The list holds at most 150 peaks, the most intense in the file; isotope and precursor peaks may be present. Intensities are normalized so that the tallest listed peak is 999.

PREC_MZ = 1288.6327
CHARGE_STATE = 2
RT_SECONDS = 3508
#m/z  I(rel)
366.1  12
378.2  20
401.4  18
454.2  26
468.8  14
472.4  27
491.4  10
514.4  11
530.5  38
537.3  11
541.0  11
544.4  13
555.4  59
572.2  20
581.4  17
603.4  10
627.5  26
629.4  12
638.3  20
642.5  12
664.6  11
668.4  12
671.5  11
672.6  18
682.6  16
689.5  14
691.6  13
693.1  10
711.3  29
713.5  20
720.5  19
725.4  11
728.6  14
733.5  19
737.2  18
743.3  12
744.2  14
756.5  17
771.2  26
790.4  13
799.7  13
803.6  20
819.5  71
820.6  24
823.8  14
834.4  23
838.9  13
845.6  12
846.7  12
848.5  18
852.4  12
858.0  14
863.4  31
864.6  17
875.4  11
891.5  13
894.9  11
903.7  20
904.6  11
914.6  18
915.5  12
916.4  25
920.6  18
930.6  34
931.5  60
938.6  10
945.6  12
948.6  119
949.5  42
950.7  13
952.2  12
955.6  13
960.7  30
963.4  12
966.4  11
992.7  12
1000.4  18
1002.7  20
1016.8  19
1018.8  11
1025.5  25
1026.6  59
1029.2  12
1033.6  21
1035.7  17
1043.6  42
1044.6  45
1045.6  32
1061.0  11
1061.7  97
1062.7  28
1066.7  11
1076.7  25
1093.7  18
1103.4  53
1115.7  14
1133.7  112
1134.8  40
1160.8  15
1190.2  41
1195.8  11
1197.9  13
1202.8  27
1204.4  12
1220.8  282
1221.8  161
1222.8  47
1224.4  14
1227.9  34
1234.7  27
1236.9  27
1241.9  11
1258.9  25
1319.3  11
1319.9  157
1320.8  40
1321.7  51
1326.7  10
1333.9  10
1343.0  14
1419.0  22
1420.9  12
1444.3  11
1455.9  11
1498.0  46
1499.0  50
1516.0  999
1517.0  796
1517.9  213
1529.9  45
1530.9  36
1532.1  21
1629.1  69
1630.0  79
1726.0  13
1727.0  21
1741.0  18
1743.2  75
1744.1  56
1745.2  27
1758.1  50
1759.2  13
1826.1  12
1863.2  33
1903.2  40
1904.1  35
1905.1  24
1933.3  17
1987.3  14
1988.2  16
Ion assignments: 530.5 (y4); 819.5 (y6); 1076.7 (y8); 1133.7 (y9); 1220.8 (y10); 1319.9 (y11); 1419.0 (y12); 1516.0 (y13); 1743.2 (y15); 1903.2 (y16); 1002.7 (y17^2); 834.4 (b7); 1061.7 (b9); 1758.1 (b16); 1202.8 (y10-H2O); 1498.0 (y13-H2O); 555.4 (b5-H2O); 931.5 (b8-NH3); 1043.6 (b9-H2O); 1044.6 (b9-NH3); 1033.6 (a9); 948.6 (b8 or y7); 820.6 (y6+i); 1045.6 (b9-NH3+i); 1062.7 (b9+i); 1134.8 (y9+i); 1221.8 (y10+i); 1320.8 (y11+i); 1517.0 (y13+i); 1744.1 (y15+i); 1759.2 (b16+i); 1904.1 (y16+i)
ID: TPC(+71.04)TVTC(+57.02)NIPVVSGKEC(+57.02)EEIIR - 70%
Observed mass: 2575.251 Da

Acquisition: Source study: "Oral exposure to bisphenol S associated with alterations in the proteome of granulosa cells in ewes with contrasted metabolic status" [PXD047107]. This sample is of Ovis aries origin. Sample conditions: strain: Ile-de-France; material: granulosa cells from preovulatory follicles; fraction: gel band 2. The proteins had been digested by trypsin. Acquisition instrument: LTQ Orbitrap Velos. Fragment tolerance: 0.5 m/z.